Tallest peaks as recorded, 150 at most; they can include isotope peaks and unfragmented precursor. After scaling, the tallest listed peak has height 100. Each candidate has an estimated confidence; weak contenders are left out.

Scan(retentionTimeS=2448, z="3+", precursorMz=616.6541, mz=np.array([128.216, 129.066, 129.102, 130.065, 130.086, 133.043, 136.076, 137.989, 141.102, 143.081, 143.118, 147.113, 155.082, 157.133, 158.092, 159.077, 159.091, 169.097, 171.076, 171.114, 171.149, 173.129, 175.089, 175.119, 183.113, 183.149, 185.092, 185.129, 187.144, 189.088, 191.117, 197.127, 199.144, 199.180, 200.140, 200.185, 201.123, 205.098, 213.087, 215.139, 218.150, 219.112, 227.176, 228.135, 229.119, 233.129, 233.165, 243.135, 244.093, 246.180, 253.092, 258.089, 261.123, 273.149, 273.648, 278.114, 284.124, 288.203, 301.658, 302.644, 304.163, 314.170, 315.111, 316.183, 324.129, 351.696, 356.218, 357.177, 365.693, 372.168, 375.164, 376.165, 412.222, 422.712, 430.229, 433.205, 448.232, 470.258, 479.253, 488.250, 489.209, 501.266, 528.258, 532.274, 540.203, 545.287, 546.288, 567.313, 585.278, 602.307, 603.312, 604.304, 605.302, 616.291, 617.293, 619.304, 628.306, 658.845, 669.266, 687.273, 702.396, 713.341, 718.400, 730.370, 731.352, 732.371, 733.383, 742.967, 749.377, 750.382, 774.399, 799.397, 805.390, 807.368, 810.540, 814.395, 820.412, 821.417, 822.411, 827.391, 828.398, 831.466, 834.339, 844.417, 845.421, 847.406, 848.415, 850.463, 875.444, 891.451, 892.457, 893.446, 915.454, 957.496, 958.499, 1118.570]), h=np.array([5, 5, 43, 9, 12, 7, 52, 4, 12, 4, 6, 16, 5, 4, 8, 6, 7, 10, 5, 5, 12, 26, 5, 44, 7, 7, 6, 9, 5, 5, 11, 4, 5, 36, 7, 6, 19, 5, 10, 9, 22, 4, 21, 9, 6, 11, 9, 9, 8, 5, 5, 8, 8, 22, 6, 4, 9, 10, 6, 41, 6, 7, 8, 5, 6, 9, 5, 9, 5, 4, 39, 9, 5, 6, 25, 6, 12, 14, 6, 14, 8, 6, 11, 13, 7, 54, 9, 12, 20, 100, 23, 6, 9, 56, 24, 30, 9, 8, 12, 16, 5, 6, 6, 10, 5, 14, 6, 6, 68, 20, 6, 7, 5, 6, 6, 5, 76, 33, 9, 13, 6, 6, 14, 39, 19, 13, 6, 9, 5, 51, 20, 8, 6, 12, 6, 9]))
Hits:
* ILENPYNIAAFGPC(cam)LR (near certain, 99%)
Molecular formula: C84H130N22O23S | Calculated mass: 1846.9400 Da | Error: +0.3 ppm | Explained intensity: 57% | Cleavages seen: 14 of 15 | Source protein: A kinase anchor protein 10 mitochondrial (EmuJ_000727850, A0A068YBP4) | Measured neutral mass: 1846.940 Da | Order not shown by the fragments: none
Matched peaks: [(602.307, "y5"), (820.412, "y7"), (749.377, "y6"), (545.287, "y4"), (136.076, "Y immonium"), (891.451, "y8"), (175.119, "y1"), (844.417, "b7"), (375.164, "internal-NPY"), (199.180, "a2"), (821.417, "y7 isotope"), (603.312, "y5 isotope"), (273.149, "y4^2"), (227.176, "b2"), (892.457, "y8 isotope"), (585.278, "y5-NH3"), (750.382, "y6 isotope"), (845.421, "b7 isotope"), (488.250, "internal-PYNI"), (470.258, "b4"), (827.391, "b7-NH3"), (567.313, "b5"), (448.232, "y3"), (957.496, "b8"), (528.258, "y4-NH3"), (191.117, "internal-AF-CO"), (233.129, "internal-PY-CO"), (730.370, "b6"), (288.203, "y2"), (376.165, "internal-NPY isotope"), (1118.570, "y10"), (546.288, "y4 isotope"), (215.139, "internal-LE-CO"), (243.135, "internal-LE"), (228.135, "internal-NI"), (185.129, "internal-IA"), (357.177, "internal-LEN"), (258.089, "internal-PC(cam)"), (244.093, "internal-EN"), (489.209, "internal-NPYN"), (158.092, "y1-NH3"), (315.111, "internal-GPC(cam)"), (261.123, "internal-PY"), (133.043, "C(cam) immonium"), (200.140, "internal-NI-CO"), (301.658, "y5^2"), (200.185, "a2 isotope"), (828.398, "b7-NH3 isotope"), (273.648, "y4^2 isotope"), (958.499, "b8 isotope"), (713.341, "b6-NH3"), (155.082, "internal-GP"), (205.098, "internal-FG"), (356.218, "b3"), (157.133, "internal-IA-CO"), (219.112, "internal-AF"), (278.114, "internal-YN"), (143.081, "internal-AA")]

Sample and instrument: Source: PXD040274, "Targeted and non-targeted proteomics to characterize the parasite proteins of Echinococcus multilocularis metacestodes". Organism of origin: Echinococcus multilocularis. Conditions of this sample: material: metacestode vesicle tissue; method: nanoLC C18, Q Exactive, data-dependent label-free. Digestion: trypsin. How were the ions fragmented? By HCD.